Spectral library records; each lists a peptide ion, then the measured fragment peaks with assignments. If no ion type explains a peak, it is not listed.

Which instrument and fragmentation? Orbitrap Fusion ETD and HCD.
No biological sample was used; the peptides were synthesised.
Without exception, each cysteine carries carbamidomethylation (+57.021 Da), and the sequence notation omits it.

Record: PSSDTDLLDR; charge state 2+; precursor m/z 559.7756
1021.49[1000] [y9]; 1003.48[139] [y9-H2O]; 934.45[618] [y8]; 847.42[163] [y7]; 732.39[348] [y6]; 631.34[114] [y5]; 603.23[45] [b6]; 550.77[40] [precursor-H2O 2+]
516.32[318] [y4]; 458.73[35] [y8-H2O 2+]; 403.23[62] [y3]; 387.15[69] [b4]; 386.21[25] [y3-NH3]; 369.14[15] [b4-H2O]; 290.15[43] [y2]; 273.12[26] [y2-NH3]
272.13[16] [b3]; 254.12[73] [b3-H2O]; 227.18[27] [internal LL]; 217.08[23] [internal DT]; 185.09[235] [b2]; 175.12[347] [y1]; 167.08[69] [b2-H2O]; 158.09[15] [y1-NH3]
157.11[15] [y1-H2O]; 157.10[294] [a2]
Certainty: 0.99